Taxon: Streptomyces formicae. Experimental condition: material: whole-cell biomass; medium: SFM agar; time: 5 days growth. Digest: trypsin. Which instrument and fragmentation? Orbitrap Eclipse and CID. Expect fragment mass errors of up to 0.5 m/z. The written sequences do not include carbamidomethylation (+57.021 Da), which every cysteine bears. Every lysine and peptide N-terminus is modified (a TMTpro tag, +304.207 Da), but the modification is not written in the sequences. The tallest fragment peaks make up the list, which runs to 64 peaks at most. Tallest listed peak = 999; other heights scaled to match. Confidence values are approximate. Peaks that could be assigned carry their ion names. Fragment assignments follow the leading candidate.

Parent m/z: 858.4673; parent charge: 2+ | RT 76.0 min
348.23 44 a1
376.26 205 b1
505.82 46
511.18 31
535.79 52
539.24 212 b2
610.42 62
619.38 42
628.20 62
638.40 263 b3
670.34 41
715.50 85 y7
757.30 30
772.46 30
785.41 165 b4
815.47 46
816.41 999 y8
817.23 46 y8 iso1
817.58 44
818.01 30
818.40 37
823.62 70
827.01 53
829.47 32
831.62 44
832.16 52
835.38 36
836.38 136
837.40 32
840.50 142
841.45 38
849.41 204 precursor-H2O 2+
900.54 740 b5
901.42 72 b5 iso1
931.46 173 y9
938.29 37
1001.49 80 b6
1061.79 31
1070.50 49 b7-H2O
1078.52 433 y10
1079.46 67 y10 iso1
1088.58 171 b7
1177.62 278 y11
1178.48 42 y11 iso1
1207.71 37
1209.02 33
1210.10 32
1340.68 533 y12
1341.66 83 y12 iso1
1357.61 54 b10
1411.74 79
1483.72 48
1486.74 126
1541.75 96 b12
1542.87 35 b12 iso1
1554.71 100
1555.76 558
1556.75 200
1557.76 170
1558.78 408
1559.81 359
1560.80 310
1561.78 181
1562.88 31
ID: AYVFDTSPTALAR
Conf.: very strong
Could also be: -
Mods: only the fixed ones
Molecular formula: C72[13C]7H123N17[15N]2O23
Precursor error: -0.8 ppm
Share of listed intensity explained: 57%
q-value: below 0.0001
Precursor neutral mass: 1714.920 Da
Residues whose order the peaks leave open: P8-A10, L11-A12